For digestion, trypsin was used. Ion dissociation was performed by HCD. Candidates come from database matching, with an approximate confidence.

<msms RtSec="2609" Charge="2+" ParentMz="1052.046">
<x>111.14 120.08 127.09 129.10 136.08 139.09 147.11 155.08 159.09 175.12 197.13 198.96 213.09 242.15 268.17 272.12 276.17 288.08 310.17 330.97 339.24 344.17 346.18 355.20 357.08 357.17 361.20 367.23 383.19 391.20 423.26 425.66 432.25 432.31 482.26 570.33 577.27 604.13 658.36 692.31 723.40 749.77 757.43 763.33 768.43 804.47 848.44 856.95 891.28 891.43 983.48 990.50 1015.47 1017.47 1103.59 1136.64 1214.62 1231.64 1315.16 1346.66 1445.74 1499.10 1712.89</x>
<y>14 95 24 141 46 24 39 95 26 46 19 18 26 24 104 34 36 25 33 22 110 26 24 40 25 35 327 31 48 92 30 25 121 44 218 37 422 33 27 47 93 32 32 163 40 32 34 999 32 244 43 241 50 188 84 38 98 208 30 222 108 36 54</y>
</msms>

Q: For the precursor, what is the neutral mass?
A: By the relation M = (m/z − 1.00728) × 2, M is 2102.077 Da.

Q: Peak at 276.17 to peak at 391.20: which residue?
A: Gap of 115.03 observed, consistent with residue mass 115.03 for aspartate (D).

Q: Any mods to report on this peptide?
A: No reportable modification.

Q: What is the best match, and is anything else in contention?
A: FKDPGLVDQLVKADSEWR 98%

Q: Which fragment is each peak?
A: Imm-F at 120.08; PG-CO internal at 127.09; PG internal at 155.08; Imm-W at 159.09; y1 at 175.12; DP internal at 213.09; QL internal at 242.15; PGL internal at 268.17; b2 at 276.17; y2-NH3 at 344.17; DQL internal at 357.17; y2 at 361.20; PGLV internal at 367.23; DPGL internal at 383.19; b3 at 391.20; PGLVD internal at 482.26; y4 at 577.27; b6 at 658.36; b7 at 757.43; y6 at 763.33; y15-NH3++ at 848.44; y15++ at 856.95; y7 at 891.43; b9-NH3 at 983.48; y8 at 990.50; y9 at 1103.59; y10-NH3 at 1214.62; y10 at 1231.64; y11 at 1346.66; y12 at 1445.74; y15 at 1712.89

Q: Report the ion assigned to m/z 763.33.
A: m/z 763.33 is due to y6, that is, the last 6 residues (ADSEWR), charge 1+.

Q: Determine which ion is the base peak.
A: The peak at m/z 856.95 comes from y15++, that is, the last 15 residues (PGLVDQLVKADSEWR), charge 2+.

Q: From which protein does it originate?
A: Serine--tRNA ligase, cytoplasmic (SARS1, P49591), residues 27 to 44.